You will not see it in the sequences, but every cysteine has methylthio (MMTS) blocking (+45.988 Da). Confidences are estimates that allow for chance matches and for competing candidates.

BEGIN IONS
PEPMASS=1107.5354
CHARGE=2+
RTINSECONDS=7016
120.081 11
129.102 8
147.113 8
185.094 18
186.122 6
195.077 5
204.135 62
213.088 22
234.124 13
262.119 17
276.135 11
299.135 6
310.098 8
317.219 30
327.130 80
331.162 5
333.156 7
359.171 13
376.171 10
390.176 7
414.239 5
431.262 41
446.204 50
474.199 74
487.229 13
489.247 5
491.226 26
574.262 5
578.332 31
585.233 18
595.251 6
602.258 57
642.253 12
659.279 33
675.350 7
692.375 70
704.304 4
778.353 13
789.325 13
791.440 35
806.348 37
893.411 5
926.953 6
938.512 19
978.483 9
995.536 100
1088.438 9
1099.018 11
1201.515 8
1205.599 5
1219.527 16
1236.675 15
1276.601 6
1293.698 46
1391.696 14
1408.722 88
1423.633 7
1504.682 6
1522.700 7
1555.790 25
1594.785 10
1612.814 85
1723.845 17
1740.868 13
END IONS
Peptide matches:
#1 DPNFQGFN[Deamidated]GQIGFVNFNIGK, 0.99
Theoretical neutral mass: 2213.0542 Da | Cleavages seen: 17 of 19 | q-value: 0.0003 | Measured neutral mass: 2213.056 Da
Assignments: 147.11 (y1), 204.14 (y2), 317.22 (y3), 431.26 (y4), 578.33 (y5), 692.38 (y6), 791.44 (y7), 938.51 (y8), 995.54 (y9), 1236.68 (y11), 1293.70 (y12), 1408.72 (y13), 1555.79 (y14), 1612.81 (y15), 1740.87 (y16), 213.09 (b2), 327.13 (b3), 474.20 (b4), 602.26 (b5), 659.28 (b6), 806.35 (b7), 1423.63 (b13), 1522.70 (b14), 129.10 (y1-H2O), 186.12 (y2-H2O), 414.24 (y4-NH3), 675.35 (y6-NH3), 1391.70 (y13-NH3), 1723.85 (y16-NH3), 195.08 (b2-H2O), 585.23 (b5-NH3), 642.25 (b6-NH3), 789.33 (b7-NH3), 1088.44 (b10-H2O), 1504.68 (b14-H2O), 185.09 (a2), 299.14 (a3), 446.20 (a4), 574.26 (a5), 778.35 (a7), 1099.02 (p-NH3^2), 234.12 (internal NF-CO), 262.12 (internal NF), 276.14 (internal FQ), 333.16 (internal FQG), 359.17 (internal PNF), 390.18 (internal NFQ), 487.23 (internal PNFQ), 489.25 (internal NFNI), 120.08 (F immonium)

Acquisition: Peptides were produced with trypsin as the protease. Acquired on LTQ Orbitrap Elite.